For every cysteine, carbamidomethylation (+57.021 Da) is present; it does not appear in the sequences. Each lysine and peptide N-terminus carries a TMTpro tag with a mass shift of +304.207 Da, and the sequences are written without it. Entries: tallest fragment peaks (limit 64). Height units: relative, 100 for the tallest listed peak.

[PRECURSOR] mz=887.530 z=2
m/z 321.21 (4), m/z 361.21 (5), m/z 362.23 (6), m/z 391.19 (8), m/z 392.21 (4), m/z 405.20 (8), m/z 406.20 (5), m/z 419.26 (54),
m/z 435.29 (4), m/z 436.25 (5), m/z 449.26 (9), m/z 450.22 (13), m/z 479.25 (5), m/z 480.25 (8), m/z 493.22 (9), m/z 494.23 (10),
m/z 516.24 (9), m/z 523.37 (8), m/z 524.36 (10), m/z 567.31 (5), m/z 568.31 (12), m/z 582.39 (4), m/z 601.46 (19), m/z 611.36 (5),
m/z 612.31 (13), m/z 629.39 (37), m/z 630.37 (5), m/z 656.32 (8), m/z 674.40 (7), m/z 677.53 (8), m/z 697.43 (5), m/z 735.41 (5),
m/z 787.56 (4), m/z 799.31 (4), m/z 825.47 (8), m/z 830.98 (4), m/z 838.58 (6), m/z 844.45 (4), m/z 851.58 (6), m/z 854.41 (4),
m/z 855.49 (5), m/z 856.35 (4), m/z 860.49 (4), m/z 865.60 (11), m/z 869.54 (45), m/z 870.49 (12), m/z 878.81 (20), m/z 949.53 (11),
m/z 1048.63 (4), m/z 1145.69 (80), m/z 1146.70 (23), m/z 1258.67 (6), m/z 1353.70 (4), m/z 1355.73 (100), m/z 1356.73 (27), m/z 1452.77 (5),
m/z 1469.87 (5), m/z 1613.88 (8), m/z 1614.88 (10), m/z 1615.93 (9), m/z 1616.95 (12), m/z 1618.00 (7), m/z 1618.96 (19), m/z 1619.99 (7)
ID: NPLPVTLTNVVFR - secure, 99%
Modifications: only the fixed ones; Share of listed intensity explained: 55%; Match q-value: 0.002; Order not fixed by the main ion series: T6-L7, T8-V10, F12-R13
Marked peaks:
m/z 321.21 (4) = ?, m/z 361.21 (5) = ?, m/z 362.23 (6) = ?, m/z 391.19 (8) = a1, m/z 392.21 (4) = ?, m/z 405.20 (8) = ?, m/z 406.20 (5) = ?, m/z 419.26 (54) = b1,
m/z 435.29 (4) = ?, m/z 436.25 (5) = ?, m/z 449.26 (9) = ?, m/z 450.22 (13) = ?, m/z 479.25 (5) = ?, m/z 480.25 (8) = ?, m/z 493.22 (9) = ?, m/z 494.23 (10) = ?,
m/z 516.24 (9) = b2, m/z 523.37 (8) = ?, m/z 524.36 (10) = ?, m/z 567.31 (5) = ?, m/z 568.31 (12) = ?, m/z 582.39 (4) = ?, m/z 601.46 (19) = a3, m/z 611.36 (5) = b3-H2O,
m/z 612.31 (13) = b3-NH3, m/z 629.39 (37) = b3, m/z 630.37 (5) = b3 M+1, m/z 656.32 (8) = ?, m/z 674.40 (7) = ?, m/z 677.53 (8) = ?, m/z 697.43 (5) = ?, m/z 735.41 (5) = y6,
m/z 787.56 (4) = ?, m/z 799.31 (4) = ?, m/z 825.47 (8) = b5, m/z 830.98 (4) = ?, m/z 838.58 (6) = ?, m/z 844.45 (4) = ?, m/z 851.58 (6) = ?, m/z 854.41 (4) = ?,
m/z 855.49 (5) = ?, m/z 856.35 (4) = ?, m/z 860.49 (4) = ?, m/z 865.60 (11) = ?, m/z 869.54 (45) = ?, m/z 870.49 (12) = ?, m/z 878.81 (20) = parent-H2O²⁺, m/z 949.53 (11) = y8,
m/z 1048.63 (4) = y9, m/z 1145.69 (80) = y10, m/z 1146.70 (23) = y10 M+1, m/z 1258.67 (6) = y11, m/z 1353.70 (4) = b10, m/z 1355.73 (100) = y12, m/z 1356.73 (27) = y12 M+1, m/z 1452.77 (5) = b11,
m/z 1469.87 (5) = ?, m/z 1613.88 (8) = ?, m/z 1614.88 (10) = ?, m/z 1615.93 (9) = ?, m/z 1616.95 (12) = ?, m/z 1618.00 (7) = ?, m/z 1618.96 (19) = ?, m/z 1619.99 (7) = ?

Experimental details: Origin (species): Homo sapiens. Proteolytic enzyme: trypsin. Which instrument and fragmentation? Q Exactive HF and CID. Fragment tolerance: 0.5 m/z.